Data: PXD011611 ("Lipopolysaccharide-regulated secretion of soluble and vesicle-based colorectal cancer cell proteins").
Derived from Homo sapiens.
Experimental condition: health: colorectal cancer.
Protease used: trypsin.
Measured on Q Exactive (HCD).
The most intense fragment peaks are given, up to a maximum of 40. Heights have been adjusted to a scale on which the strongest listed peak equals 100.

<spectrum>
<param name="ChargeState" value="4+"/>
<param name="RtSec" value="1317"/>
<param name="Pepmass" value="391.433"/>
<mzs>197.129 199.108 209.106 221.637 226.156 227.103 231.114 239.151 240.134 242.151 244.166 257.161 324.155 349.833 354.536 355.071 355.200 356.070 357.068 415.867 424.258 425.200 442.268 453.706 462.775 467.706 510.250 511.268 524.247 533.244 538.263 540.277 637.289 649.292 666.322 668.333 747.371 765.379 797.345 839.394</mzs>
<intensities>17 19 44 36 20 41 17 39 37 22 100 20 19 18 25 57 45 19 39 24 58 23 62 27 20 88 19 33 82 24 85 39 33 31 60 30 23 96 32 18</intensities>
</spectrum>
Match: AHHGEAGHHLPEPSS
Match probability: 0.35
Other possibilities: other (prob. 0.65)
Observed mass: 1561.703 Da
Labelled peaks:
ion	m/z
b2+	209.106
int(PEP)	324.155
b10+++	349.833
b12+++	425.200
b9++	467.706
b10++	524.247
b12++	637.289
b8+	797.345